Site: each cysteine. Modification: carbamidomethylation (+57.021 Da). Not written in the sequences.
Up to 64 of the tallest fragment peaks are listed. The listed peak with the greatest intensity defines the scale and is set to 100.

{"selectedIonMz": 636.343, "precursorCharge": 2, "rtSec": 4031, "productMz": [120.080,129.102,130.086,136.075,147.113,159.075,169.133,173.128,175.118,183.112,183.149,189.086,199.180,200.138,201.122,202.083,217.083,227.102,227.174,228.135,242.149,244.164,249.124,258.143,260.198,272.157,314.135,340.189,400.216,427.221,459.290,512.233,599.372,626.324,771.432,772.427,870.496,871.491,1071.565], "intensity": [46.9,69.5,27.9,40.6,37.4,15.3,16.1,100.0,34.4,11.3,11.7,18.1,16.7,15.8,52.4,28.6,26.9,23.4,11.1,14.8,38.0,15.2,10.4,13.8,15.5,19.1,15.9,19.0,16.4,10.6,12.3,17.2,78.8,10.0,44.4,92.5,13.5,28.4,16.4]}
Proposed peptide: SLSNVGDPEIIK - near certain, 99%
Mods: none
Explained intensity: 44%
Bond coverage: 6 of 11
Organism: Rattus norvegicus
Fragment annotation: {"a2": 173.128, "y5": 599.372, "y1-H2O": 129.102, "b2": 201.122, "y7": 771.432, "y1": 147.113, "y1-NH3": 130.086, "int(PEI)": 340.189, "y10": 1071.565, "y2": 260.198, "y8": 870.496, "b2-H2O": 183.112}

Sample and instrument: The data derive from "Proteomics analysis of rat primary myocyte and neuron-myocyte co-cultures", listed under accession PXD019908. The sample derives from Rattus norvegicus. The study asks how sympathetic neurons affect cardiomyocyte network dynamics and conduction, using neonatal rat cardiomyocyte monocultures and sympathetic stellate neuron–cardiomyocyte co-cultures. Label-free proteomics compared co-cultures with myocyte monocultures. Only the co-culture runs are in this set. The sample was digested using trypsin. Recorded on Q Exactive.